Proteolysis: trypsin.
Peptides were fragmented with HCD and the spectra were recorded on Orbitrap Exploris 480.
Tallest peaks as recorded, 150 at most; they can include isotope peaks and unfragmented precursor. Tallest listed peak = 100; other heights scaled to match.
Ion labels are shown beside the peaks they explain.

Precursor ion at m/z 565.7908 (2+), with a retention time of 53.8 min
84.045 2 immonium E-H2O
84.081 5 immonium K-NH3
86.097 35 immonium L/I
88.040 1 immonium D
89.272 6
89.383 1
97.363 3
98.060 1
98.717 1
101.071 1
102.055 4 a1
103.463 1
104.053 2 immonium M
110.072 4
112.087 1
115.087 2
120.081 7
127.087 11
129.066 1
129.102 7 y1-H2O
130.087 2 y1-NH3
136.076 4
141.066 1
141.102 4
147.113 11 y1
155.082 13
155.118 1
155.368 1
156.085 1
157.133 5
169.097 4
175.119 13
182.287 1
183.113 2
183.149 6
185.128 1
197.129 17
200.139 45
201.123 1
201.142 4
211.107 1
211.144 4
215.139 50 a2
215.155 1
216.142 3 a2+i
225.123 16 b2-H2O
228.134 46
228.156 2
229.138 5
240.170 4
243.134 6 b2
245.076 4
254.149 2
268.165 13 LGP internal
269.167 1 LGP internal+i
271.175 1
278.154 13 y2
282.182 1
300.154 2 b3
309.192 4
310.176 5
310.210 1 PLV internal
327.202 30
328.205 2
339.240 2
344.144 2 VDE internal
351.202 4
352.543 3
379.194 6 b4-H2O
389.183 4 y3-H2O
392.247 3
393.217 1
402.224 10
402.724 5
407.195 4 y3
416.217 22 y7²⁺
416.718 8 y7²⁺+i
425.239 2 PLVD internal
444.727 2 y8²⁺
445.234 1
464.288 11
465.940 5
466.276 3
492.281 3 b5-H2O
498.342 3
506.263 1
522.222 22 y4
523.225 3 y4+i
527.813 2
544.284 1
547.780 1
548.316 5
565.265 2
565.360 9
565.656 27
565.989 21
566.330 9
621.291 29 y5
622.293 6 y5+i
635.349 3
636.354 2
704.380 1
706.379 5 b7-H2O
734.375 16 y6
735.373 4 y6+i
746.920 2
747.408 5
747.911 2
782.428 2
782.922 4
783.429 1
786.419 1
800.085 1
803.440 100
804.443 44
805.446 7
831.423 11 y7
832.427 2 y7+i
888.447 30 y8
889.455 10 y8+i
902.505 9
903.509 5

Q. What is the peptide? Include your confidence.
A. ELGPLVDEMK (99%)